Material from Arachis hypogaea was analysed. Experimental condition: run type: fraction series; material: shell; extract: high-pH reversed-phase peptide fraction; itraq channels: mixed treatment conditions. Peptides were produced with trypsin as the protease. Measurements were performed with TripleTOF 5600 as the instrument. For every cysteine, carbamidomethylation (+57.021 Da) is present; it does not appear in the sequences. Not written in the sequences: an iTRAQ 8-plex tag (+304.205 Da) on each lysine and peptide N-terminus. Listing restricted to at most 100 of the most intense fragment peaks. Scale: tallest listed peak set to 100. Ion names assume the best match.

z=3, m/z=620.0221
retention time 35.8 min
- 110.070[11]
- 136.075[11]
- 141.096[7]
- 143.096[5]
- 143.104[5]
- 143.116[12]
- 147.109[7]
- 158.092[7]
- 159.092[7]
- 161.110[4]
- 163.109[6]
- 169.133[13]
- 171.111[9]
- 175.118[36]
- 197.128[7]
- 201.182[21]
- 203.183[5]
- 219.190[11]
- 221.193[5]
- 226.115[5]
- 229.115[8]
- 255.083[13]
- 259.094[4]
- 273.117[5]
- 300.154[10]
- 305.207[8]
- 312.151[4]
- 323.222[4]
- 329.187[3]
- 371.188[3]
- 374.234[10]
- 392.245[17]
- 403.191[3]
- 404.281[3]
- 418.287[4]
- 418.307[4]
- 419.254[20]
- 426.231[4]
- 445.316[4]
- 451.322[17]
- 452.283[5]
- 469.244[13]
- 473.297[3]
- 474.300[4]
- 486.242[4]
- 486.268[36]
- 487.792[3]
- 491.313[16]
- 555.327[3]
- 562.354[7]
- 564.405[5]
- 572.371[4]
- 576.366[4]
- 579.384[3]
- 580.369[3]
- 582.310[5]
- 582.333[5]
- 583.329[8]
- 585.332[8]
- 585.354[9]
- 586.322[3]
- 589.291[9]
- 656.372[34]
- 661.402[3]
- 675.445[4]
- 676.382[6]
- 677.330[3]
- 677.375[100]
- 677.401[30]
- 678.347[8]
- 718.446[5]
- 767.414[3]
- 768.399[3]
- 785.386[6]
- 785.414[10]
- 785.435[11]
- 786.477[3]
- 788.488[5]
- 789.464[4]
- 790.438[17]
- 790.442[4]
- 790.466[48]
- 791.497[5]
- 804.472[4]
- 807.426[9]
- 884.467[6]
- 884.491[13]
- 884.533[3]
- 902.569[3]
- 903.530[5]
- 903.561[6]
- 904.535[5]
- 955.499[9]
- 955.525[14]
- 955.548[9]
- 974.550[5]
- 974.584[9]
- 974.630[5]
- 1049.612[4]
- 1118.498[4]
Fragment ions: 175.118 [y1]; 486.268 [y4]; 585.332 [y5]; 656.372 [y6]; 785.414 [y7]; 884.491 [y8]; 955.525 [y9]; 392.245 [b1]; 491.313 [b2]; 562.354 [b3]; 677.375 [b4]; 790.466 [b5]; 903.530 [b6]; 974.584 [b7]; 158.092 [y1-17]; 273.117 [y2-17]; 469.244 [y4-17]; 767.414 [y7-18]; 768.399 [y7-17]; 582.333 [y11-18(2+)]; 473.297 [b2-18]; 169.133 [internal-VP-28]; 197.128 [internal-VP]; 300.154 [internal-ADI]; 904.535 [b6+i]
Candidate: SVADIIAVEAVPVDR (prob. 99%)
Modifications: only the fixed ones
Elemental formula: C75[13C]7H140N21[15N]O26
Theoretical neutral mass: 1857.0514 Da
Mass error: -3.7 ppm
Matched intensity: 46%
Bond coverage: 12 of 14
Specificity: one end was not made by the enzyme